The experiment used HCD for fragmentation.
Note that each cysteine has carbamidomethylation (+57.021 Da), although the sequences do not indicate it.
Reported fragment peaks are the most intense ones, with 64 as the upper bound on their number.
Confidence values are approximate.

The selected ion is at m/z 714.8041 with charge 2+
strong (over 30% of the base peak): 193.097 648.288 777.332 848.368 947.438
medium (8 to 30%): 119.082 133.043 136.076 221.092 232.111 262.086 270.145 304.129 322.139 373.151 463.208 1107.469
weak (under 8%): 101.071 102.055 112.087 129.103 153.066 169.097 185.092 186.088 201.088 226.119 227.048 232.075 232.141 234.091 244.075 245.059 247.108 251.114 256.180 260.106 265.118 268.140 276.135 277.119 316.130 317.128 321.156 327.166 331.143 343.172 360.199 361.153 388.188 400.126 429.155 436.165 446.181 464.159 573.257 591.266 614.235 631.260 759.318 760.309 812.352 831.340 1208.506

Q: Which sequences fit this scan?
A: GYTCVAEGQCQR
ID confidence: near certain

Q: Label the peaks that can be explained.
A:
848.368 y7
648.288 y5
193.097 a2
777.332 y6
947.438 y8
136.076 immonium Y
221.092 b2
262.086 int(TC)
1107.469 y9
232.111 int(CV-CO)
133.043 immonium C(cam)
463.208 y3
322.139 b3
304.129 b3-H2O
361.153 int(TCV)
260.106 int(CV)
591.266 y4
631.260 y5-NH3
1208.506 y10
234.091 int(TC-CO)
759.318 y6-H2O
831.340 y7-NH3
464.159 b4-H2O
101.071 immonium Q
446.181 y3-NH3
186.088 int(GQ)
331.143 int(CVA)
573.257 y4-H2O
244.075 int(TC-H2O)
112.087 immonium R-NH3
201.088 int(AE)
760.309 y6-NH3
265.118 int(YT)
247.108 int(YT-H2O)
102.055 immonium E

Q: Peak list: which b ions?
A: b2 and b3.

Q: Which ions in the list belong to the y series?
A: y3, y4, y5, y6, y7, y8, y9 and y10.